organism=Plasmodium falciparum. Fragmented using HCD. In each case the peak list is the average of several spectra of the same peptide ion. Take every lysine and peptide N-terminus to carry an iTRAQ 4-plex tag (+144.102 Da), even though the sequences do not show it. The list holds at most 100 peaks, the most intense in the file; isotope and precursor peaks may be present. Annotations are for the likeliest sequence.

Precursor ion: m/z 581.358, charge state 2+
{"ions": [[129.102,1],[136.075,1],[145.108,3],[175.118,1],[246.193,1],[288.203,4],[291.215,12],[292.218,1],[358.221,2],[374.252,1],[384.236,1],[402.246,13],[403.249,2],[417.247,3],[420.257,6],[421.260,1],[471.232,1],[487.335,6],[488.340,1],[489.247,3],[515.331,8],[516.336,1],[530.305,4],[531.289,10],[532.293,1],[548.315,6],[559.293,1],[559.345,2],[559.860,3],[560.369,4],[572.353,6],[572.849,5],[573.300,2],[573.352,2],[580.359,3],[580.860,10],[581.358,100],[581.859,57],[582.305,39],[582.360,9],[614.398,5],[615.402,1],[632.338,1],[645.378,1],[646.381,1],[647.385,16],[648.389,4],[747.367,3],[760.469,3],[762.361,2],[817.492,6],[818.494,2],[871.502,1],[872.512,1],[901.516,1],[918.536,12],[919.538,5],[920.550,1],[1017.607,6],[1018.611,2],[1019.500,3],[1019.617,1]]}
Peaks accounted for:
y1 +K	291.215
y2 +E	420.257
y3 +Q	548.315
y4 +V	647.385
y5 +I	760.469
y6 +G	817.492
y7 +T	918.536
b3 +VTG	402.246
b4 +I	515.331
b5 +V	614.398
b7 +QE	871.502
y3-H2O	530.305
y3-NH3	531.289
y7-NH3	901.516
b3-H2O	384.236
a3	374.252
a4	487.335
precursor-H2O(2+)	572.353
precursor(2+)	581.358
whole tag	145.108
y1+i	292.218
b3+i	403.249
y2+i	421.260
a4+i	488.340
b4+i	516.336
y3-NH3+i	532.293
precursor-H2O(2+)+i	572.849
precursor-H2O(2+)+2i	573.352
precursor(2+)+i	581.859
precursor(2+)+2i	582.360
b5+i	615.402
y4+i	648.389
y6+i	818.494
b7+i	872.512
y7+i	919.538
y7+2i	920.550
Suggested sequence: VTGIVQEK
Reliability: 0.99
Modified residues: only the fixed ones
Elemental formula: C46[13C]6H92N12[15N]2O15
Theoretical neutral mass: 1160.7009 Da
Cleavages seen: 7 of 7